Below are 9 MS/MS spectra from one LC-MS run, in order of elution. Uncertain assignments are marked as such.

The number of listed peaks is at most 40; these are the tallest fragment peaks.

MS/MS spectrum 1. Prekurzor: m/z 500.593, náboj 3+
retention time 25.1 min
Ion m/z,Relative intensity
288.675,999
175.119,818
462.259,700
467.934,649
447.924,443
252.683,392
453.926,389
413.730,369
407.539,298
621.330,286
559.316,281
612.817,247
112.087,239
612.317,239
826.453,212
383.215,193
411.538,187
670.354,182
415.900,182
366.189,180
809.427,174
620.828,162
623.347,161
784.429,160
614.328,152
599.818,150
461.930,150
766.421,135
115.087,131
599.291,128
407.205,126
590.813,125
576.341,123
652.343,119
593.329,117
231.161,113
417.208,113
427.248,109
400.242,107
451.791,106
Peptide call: (tmtpro)-RDPISES(ph)RR
P(correct): 80%
Other candidates: (tmtpro)-RDPIS(ph)ESRR 15%
The doubt is over which residue is modified.
Annotated peaks, taking the likeliest candidate:
175.119	y1
231.161	b1^2+
576.341	b2
288.675	b2^2+
400.242	y3-98
826.453	y7-98
413.730	y7-98^2+
559.316	b2-17
467.934	parent-98^3+
112.087	imm R-17

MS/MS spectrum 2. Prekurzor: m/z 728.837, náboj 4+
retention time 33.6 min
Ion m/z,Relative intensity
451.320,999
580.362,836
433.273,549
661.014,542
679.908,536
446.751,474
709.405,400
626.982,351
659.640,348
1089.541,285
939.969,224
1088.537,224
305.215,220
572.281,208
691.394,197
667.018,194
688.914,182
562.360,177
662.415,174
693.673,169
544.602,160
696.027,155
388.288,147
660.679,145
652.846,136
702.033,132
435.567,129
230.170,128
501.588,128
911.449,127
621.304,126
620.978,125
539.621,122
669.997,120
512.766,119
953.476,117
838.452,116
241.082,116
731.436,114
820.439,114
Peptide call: (tmtpro)-K(tmtpro)RS(ph)EDES(ph)ETEDEEEK(tmtpro)
P(correct): 60%
Other candidates: (tmtpro)-K(tmtpro)RS(ph)EDESET(ph)EDEEEK(tmtpro) 25%
The doubt is over which residue is modified.
Annotated peaks, taking the likeliest candidate:
451.320	y1
580.362	y2
709.405	y3
838.452	y4
953.476	y5
652.846	b5^2+
435.567	b5^3+
691.394	y3-18
820.439	y4-18
305.215	whole tag

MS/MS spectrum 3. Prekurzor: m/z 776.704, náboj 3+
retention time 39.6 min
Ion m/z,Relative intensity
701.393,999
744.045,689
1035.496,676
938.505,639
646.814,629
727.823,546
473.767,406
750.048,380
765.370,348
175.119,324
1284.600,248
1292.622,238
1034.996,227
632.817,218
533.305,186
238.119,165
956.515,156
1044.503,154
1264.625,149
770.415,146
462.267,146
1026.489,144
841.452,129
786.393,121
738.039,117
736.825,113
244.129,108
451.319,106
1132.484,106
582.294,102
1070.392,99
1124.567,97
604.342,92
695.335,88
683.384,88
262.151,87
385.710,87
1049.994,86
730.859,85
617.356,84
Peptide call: (tmtpro)-LREQDC(cam)GEPAS(ph)PAASISR
P(correct): 99%
Annotated peaks:
175.119	y1
262.151	y2
462.267	y4
533.305	y5
604.342	y6
701.393	y7
473.767	b5^2+
582.294	b7^2+
1292.622	b8
646.814	b8^2+
695.335	b9^2+
730.859	b10^2+
683.384	y7-18
770.415	y8-98
385.710	y8-98^2+
841.452	y9-98
938.505	y10-98
1124.567	y12-98
1284.600	y13-98
765.370	b11-98^2+
1264.625	a8
744.045	parent-98^3+

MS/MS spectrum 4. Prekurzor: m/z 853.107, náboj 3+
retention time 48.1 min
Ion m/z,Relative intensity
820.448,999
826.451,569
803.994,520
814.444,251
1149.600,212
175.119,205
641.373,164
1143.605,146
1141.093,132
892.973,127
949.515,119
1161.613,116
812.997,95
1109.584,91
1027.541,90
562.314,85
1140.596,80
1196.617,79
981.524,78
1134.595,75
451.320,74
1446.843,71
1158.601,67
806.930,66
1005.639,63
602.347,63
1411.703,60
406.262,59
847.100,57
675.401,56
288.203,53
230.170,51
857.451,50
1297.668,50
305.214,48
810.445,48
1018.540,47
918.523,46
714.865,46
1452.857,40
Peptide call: (tmtpro)-TSS(ph)IATALNTSGAGGSRPAQAVR
P(correct): 55%
Other candidates: (tmtpro)-TS(ph)SIATALNTSGAGGSRPAQAVR 35%
The doubt is over which residue is modified.
Annotated peaks, taking the likeliest candidate:
175.119	y1
641.373	y6
714.865	y15^2+
806.930	y17^2+
857.451	y18^2+
892.973	y19^2+
949.515	y20^2+
406.262	b1
981.524	y10-17
1109.584	y12-17
1196.617	y13-17
1297.668	y14-17
1411.703	y15-17
1027.541	y22-98^2+
562.314	b3-98
675.401	b4-98
918.523	b7-98
820.448	parent-98^3+
847.100	parent-18^3+
305.214	whole tag

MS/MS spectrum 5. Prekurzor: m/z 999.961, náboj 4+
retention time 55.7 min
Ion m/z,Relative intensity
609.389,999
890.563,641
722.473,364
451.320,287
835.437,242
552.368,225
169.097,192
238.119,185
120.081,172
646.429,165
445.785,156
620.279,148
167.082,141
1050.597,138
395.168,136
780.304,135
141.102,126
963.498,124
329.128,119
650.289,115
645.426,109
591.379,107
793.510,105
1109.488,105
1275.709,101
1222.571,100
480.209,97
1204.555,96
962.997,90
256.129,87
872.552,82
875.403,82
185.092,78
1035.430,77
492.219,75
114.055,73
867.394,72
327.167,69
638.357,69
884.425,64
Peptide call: (ac)-AEPSAATQSHSISSSSFGAEPSAPGGGGS(ph)PGAC(cam)PALGTK(tmtpro)
P(correct): 90%
Annotated peaks:
451.320	y1
552.368	y2
609.389	y3
722.473	y4
793.510	y5
890.563	y6
445.785	y6^2+
1050.597	y7
1275.709	y10
638.357	y10^2+
884.425	y16^2+
114.055	b1
1109.488	b11
1222.571	b12
591.379	y3-18
872.552	y6-18
835.437	y16-98^2+
962.997	y19-98^2+
480.209	b5-18
1204.555	b12-18
141.102	int(AP-28)
167.082	int(PS-18)
169.097	int(AP)
185.092	int(PS)
238.119	int(PSA-18)
256.129	int(PSA)
327.167	int(PSAA)
329.128	int(AC(cam)P)
120.081	imm F
963.498	y19-98^2+ isotope

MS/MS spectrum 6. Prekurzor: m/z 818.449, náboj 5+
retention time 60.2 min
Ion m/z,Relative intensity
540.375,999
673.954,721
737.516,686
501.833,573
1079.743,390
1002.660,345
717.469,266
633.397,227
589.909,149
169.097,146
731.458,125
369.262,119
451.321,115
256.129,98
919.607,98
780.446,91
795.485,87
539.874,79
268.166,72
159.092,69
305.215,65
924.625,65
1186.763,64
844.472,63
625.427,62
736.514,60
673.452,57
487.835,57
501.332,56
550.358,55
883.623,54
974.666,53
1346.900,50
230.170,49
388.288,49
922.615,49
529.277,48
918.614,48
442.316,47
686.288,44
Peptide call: (tmtpro)-K(tmtpro)PPAPPS(ph)PVQSQS(ph)PSTNWSPAVPVK(tmtpro)K(tmtpro)
P(correct): 55%
Other candidates: (tmtpro)-K(tmtpro)PPAPPS(ph)PVQSQSPS(ph)TNWSPAVPVK(tmtpro)K(tmtpro) 20%; (tmtpro)-K(tmtpro)PPAPPS(ph)PVQSQSPST(ph)NWSPAVPVK(tmtpro)K(tmtpro) 10%; (tmtpro)-K(tmtpro)PPAPPS(ph)PVQS(ph)QSPSTNWSPAVPVK(tmtpro)K(tmtpro) 5%
The doubt is over which residue is modified.
Annotated peaks, taking the likeliest candidate:
451.321	y1
883.623	y2
442.316	y2^2+
1079.743	y4
540.375	y4^2+
589.909	y5^2+
625.427	y6^2+
1346.900	y7
673.954	y7^2+
717.469	y8^2+
737.516	b1
369.262	b1^2+
1002.660	b4
501.833	b4^2+
550.358	b5^2+
780.446	b9^2+
844.472	b10^2+
633.397	b7-98^2+
731.458	b9-98^2+
795.485	b10-98^2+
974.666	a4
169.097	int(PA)
256.129	int(SPA)
268.166	int(PAV)
686.288	int(PPS(ph)PVQ)
159.092	imm W
305.215	whole tag

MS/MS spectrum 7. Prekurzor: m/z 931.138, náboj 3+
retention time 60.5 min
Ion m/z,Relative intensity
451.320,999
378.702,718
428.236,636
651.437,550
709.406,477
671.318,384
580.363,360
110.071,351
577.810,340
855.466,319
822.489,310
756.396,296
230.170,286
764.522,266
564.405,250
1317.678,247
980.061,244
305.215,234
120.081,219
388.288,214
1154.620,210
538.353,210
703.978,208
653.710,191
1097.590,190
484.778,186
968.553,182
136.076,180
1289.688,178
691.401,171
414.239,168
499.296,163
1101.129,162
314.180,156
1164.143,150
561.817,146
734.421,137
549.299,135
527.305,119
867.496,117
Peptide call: (tmtpro)-GHQEVLEGYPSSET(ph)ELSLK(tmtpro)
P(correct): 35%
Other candidates: (tmtpro)-GHQEVLEGYPSS(ph)ETELSLK(tmtpro) 35%; (tmtpro)-GHQEVLEGYPS(ph)SETELSLK(tmtpro) 30%
The doubt is over which residue is modified.
Annotated peaks, taking the likeliest candidate:
451.320	y1
564.405	y2
651.437	y3
764.522	y4
499.296	b2
314.180	b3^2+
756.396	b4
378.702	b4^2+
855.466	b5
428.236	b5^2+
968.553	b6
484.778	b6^2+
1097.590	b7
549.299	b7^2+
1154.620	b8
577.810	b8^2+
1317.678	b9
1289.688	a9
110.071	imm H
136.076	imm Y
305.215	whole tag

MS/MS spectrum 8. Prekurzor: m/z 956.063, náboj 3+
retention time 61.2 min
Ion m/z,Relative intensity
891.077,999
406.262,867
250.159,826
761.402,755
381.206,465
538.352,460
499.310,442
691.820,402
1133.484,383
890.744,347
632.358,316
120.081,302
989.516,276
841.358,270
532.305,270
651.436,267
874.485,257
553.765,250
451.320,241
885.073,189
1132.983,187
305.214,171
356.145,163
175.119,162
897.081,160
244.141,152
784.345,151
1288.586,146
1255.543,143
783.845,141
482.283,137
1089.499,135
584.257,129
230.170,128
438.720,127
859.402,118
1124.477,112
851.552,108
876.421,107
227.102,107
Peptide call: (tmtpro)-TPEELDDS(ph)DFETEDFDVRS(ph)R
P(correct): 99%
Annotated peaks:
175.119	y1
406.262	b1
632.358	b3
761.402	b4
874.485	b5
989.516	b6
244.141	y2-98
499.310	y4-98
250.159	y4-98^2+
381.206	y6-98^2+
438.720	y7-98^2+
553.765	y9-98^2+
691.820	y11-98^2+
1288.586	b9-98
227.102	int(PE)
356.145	int(PEE)
584.257	int(PEELD)
120.081	imm F
305.214	whole tag

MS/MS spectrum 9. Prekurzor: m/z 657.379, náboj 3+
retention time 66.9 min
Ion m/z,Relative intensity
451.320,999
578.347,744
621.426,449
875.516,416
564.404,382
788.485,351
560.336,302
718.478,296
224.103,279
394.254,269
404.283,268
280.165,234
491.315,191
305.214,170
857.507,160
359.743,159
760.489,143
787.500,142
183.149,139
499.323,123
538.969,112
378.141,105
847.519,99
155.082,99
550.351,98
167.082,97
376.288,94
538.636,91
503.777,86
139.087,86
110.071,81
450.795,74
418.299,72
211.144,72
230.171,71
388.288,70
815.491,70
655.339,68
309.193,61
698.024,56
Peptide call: (tmtpro)-VSSPLSPLS(ph)PGIK(tmtpro)
P(correct): 99%
Annotated peaks:
451.320	y1
564.404	y2
621.426	y3
718.478	y4
359.743	y4^2+
404.283	b1
491.315	b2
578.347	b3
788.485	b5
875.516	b6
787.500	y5-98
394.254	y5-98^2+
450.795	y6-98^2+
499.323	y7-98^2+
560.336	b3-18
857.507	b6-18
376.288	a1
550.351	a3
760.489	a5
847.519	a6
155.082	int(PG)
183.149	int(PL-28)
211.144	int(PL)
378.141	int(PLS(ph))
305.214	whole tag

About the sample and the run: The sample material stems from Homo sapiens. CSK lysis, reduction/alkylation, LysC/trypsin digestion, TMTpro 16plex labelling, pooling, high pH reversed-phase fractionation, Fe-NTA phosphopeptide enrichment; nanoLC on Aurora C18, 100 min gradient, Orbitrap Exploris 480 turboTMTpro, HCD. Sample details: strain: HEC-50B; material: cells; time: 12 days culture; extract: phosphopeptides (Fe-NTA enrichment); mixed conditions: wild type and MAPK14 knockout, 2D monolayer and 3D spheroid; fraction: 1. Enzymatic digestion was performed using trypsin. Instrument: Orbitrap Exploris 480 (fragmentation by HCD).